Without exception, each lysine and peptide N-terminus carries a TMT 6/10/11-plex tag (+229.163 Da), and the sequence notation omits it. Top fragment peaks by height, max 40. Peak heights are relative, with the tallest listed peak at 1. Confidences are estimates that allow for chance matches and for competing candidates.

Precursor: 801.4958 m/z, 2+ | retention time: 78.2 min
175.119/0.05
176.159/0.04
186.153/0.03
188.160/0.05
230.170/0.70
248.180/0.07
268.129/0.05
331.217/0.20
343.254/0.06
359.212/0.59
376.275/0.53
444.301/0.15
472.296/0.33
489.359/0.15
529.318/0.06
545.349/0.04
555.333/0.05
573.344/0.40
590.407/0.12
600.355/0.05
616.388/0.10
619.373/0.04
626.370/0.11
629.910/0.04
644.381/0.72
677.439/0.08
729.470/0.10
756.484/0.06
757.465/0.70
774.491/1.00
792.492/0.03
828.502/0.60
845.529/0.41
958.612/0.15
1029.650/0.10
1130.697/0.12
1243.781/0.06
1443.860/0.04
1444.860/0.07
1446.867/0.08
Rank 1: EITALAPSTIK (confidence 99%)
Cleavages seen: 10 of 10 | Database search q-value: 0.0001 | Precursor neutral mass: 1600.977 Da
Interpreted peaks:
| m/z | ion |
|---|---|
| 376.28 | y1 |
| 489.36 | y2 |
| 590.41 | y3 |
| 677.44 | y4 |
| 774.49 | y5 |
| 845.53 | y6 |
| 958.61 | y7 |
| 1029.65 | y8 |
| 1130.70 | y9 |
| 1243.78 | y10 |
| 359.21 | b1 |
| 472.30 | b2 |
| 573.34 | b3 |
| 644.38 | b4 |
| 757.47 | b5 |
| 828.50 | b6 |
| 756.48 | y5-H2O |
| 555.33 | b3-H2O |
| 626.37 | b4-H2O |
| 331.22 | a1 |
| 444.30 | a2 |
| 545.35 | a3 |
| 616.39 | a4 |
| 729.47 | a5 |
| 792.49 | parent-H2O²⁺ |
| 230.17 | tag ion |

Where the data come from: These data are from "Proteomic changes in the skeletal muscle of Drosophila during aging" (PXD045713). Sample species: Drosophila melanogaster. Recorded for this sample: run type: fraction series; strain: w1118; material: thorax (skeletal muscle), male; mixed conditions: age 1 week and 8 weeks; fraction: 6. Enzyme: trypsin. The instrument in this experiment was Orbitrap Fusion; ions were fragmented by HCD.